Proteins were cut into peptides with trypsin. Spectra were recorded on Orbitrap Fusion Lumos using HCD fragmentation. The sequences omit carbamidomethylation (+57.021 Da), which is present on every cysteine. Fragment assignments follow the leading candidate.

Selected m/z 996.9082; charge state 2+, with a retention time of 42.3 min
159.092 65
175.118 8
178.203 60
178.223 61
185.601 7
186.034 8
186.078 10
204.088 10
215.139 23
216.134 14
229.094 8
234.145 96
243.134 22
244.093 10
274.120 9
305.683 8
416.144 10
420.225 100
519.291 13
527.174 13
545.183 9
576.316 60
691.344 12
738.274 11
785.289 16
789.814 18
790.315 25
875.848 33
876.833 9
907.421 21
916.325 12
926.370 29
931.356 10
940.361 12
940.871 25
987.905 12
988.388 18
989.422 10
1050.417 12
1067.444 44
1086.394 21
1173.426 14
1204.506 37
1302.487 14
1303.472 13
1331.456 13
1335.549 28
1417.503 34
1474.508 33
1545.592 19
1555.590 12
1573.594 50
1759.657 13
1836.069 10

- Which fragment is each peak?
  234.145 -> y2 +SK | 420.225 -> y3 +W | 519.291 -> y4 +V | 576.316 -> y5 +G | 691.344 -> y6 +D | 907.421 -> y8 +SE | 1067.444 -> y9 +C | 1204.506 -> y10 +H | 1335.549 -> y11 +M | 789.814 -> y13^2+ +NE | 875.848 -> y15^2+ +GD | 940.361 -> y16^2+ +E | 243.134 -> b2 +IE | 926.370 -> b8 | 1086.394 -> b9 +C | 1173.426 -> b10 +S | 1302.487 -> b11 +E | 1417.503 -> b12 +D | 1474.508 -> b13 +G | 1573.594 -> b14 +V | 1759.657 -> b15 +W | 216.134 -> y2-H2O | 1050.417 -> y9-NH3 | 931.356 -> y16-H2O^2+ | 1555.590 -> b14-H2O | 215.139 -> a2 | 1545.592 -> a14 | 987.905 -> parent-H2O^2+ | 988.388 -> parent-NH3^2+ | 244.093 -> int(NE) | 274.120 -> int(WS) | 416.144 -> int(EGDN) | 159.092 -> imm(W) | 790.315 -> y13^2+ M+1 | 940.871 -> y16^2+ M+1

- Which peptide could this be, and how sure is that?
    IEGDNEMHCSEDGVWSK, probability 99%